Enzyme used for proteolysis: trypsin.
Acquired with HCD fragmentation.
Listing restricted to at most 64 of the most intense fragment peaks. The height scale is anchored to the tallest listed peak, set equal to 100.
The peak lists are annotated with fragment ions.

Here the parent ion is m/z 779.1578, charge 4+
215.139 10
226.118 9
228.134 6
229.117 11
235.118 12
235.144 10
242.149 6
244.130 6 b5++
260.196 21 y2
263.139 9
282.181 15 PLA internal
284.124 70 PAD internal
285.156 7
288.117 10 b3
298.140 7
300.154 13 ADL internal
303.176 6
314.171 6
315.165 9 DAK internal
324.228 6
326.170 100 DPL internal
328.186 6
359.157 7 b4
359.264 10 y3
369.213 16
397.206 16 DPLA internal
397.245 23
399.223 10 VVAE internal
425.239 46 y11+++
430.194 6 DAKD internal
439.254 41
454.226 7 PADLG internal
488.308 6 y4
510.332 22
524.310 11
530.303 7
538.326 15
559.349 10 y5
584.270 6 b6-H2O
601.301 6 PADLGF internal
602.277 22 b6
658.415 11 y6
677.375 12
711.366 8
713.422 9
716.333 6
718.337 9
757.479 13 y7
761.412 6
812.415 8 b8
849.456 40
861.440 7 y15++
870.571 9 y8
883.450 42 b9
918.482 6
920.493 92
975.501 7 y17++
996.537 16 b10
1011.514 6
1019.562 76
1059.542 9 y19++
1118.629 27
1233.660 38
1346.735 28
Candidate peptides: {"TADAKDPLAIPADLGFDEDC(cam)KIVVAEVIK": "near certain, 99%"}
Chemical formula: C138H225N33O46S | Monoisotopic mass: 3112.6002 Da | Mass error: +0.6 ppm | Intensity explained: 46% | Cleavages seen: 17 of 28 | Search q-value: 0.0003 | Precursor neutral mass: 3112.602 Da | Order not fixed by the main ion series: T1-D3, P7-L8, P11-A12, D13-L14, G15-E18, D19-K21, I28-K29